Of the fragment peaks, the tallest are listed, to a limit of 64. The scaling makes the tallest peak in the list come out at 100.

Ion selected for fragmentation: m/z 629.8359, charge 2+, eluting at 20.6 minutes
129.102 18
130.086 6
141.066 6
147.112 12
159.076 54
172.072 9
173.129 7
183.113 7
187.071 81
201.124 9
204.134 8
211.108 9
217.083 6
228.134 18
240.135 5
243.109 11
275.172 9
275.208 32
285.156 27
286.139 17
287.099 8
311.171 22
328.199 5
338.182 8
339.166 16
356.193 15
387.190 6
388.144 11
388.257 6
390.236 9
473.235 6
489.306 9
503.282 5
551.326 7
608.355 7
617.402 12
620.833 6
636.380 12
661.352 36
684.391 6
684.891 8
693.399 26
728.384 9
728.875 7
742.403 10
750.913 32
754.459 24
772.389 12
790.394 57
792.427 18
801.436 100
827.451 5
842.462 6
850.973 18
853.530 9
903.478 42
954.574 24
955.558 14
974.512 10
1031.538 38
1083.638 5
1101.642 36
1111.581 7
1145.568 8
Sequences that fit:
* LNGAIEGTDLAGK, 99%
Modified residues: none; Monoisotopic mass: 1257.6565 Da; Precursor mass error: +0.6 ppm; Share of listed intensity explained: 35%; Cleavages seen: 10 of 12; Neutral mass: 1257.657 Da; Stretches of unproven order: L1-N2, G7-T8
Explained peaks:
147.112,y1
204.134,y2
275.172,y3
388.257,y4
503.282,y5
661.352,y7
790.394,y8
903.478,y9
974.512,y10
1031.538,y11
228.134,b2
285.156,b3
356.193,b4
129.102,y1-H2O
130.086,y1-NH3
772.389,y8-H2O
387.190,y8-NH3^2
211.108,b2-NH3
338.182,b4-H2O
339.166,b4-NH3
328.199,a4
620.833,p-H2O^2
243.109,int(NGA)

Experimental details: Species listed for the study: Cellulophaga lytica and Pseudosulfitobacter pseudonitzschiae. The sample: material: cells from agar colonies; medium: RMAR agar (1.2% agar). The protease used was trypsin. Setup: Orbitrap Exploris 480, HCD.